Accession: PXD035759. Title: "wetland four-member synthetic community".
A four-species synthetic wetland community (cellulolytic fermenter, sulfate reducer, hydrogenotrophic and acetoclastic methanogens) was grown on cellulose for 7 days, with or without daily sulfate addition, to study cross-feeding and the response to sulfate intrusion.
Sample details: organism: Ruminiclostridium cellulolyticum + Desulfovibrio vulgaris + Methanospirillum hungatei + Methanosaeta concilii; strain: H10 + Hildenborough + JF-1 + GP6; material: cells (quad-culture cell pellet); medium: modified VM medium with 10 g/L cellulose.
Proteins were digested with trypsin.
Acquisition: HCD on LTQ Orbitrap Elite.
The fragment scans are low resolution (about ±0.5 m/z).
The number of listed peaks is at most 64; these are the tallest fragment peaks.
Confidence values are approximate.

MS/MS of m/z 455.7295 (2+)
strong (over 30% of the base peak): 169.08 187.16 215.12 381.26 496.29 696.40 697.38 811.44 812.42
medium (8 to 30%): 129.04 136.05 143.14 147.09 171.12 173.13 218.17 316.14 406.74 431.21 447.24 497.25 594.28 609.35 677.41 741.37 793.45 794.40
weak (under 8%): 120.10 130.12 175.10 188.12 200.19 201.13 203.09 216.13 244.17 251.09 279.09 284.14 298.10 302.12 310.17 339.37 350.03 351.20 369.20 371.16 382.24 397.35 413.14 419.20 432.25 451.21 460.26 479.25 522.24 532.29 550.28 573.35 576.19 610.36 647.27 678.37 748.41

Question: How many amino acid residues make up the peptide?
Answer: Its length is 8 residues.

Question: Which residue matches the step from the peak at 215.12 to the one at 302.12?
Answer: The interval measures 87.00 and matches serine (S), residue mass 87.03.

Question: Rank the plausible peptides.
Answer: VDSIDYAK
Estimated confidence: confident

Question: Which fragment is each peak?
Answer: 696.40 -> y6; 811.44 -> y7; 812.42 -> y7 13C; 215.12 -> b2; 187.16 -> a2; 496.29 -> y4; 697.38 -> y6 13C; 381.26 -> y3; 793.45 -> y7-H2O; 218.17 -> y2; 147.09 -> y1; 609.35 -> y5; 136.05 -> imm Y; 129.04 -> y1-H2O; 497.25 -> y4 13C; 479.25 -> y4-NH3; 302.12 -> b3; 201.13 -> y2-NH3; 382.24 -> y3 13C; 284.14 -> b3-H2O; 610.36 -> y5 13C; 200.19 -> y2-H2O

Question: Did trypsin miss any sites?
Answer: Zero.

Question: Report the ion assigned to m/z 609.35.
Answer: The identity of the m/z 609.35 peak is y5: the last 5 residues (IDYAK), charge 1+.

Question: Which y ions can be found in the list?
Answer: y1, y2, y3, y4, y5, y6 and y7.